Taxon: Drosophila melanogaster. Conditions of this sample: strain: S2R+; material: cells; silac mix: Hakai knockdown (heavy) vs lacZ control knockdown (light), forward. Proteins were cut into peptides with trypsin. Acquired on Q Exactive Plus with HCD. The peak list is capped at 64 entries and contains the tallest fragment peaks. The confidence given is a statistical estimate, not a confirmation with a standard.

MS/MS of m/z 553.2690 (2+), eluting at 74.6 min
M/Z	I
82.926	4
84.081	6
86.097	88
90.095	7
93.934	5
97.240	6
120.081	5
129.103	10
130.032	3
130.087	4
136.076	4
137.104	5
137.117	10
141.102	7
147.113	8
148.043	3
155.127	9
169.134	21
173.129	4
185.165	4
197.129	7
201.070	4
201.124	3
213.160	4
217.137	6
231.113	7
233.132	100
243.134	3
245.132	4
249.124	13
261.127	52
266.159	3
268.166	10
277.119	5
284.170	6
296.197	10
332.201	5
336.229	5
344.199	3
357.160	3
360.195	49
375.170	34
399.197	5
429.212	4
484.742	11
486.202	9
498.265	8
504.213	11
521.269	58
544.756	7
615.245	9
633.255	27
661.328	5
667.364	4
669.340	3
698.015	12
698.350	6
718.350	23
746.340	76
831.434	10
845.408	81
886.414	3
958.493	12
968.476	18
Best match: M[Oxidation]LVIEEC[Nethylmaleimide]K
Reliability: 99%
Alternatives: -
Mods: oxidation on M1 and N-ethylmaleimide on C7; Chemical formula: C47H80N10O16S2; Theoretical neutral mass: 1104.5195 Da; Error: +3.5 ppm; Matched intensity: 72%; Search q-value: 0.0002; Observed mass: 1104.523 Da
Fragment matches: {"84.081": "Imm-K-NH3", "86.097": "Imm-L/I", "129.103": "y1-H2O", "130.087": "y1-NH3", "147.113": "y1", "185.165": "int LV-CO", "197.129": "b2-CH4SO", "213.160": "int LV", "233.132": "a2", "243.134": "int IE", "261.127": "b2", "296.197": "b3-CH4SO", "332.201": "a3", "357.160": "y2-H2O", "360.195": "b3", "375.170": "y2", "486.202": "y3-H2O", "504.213": "y3", "521.269": "precursor-CH4SO^2", "544.756": "precursor-NH3^2", "615.245": "y4-H2O", "633.255": "y4", "667.364": "b6-CH4SO", "746.340": "y5", "845.408": "y6", "958.493": "y7"}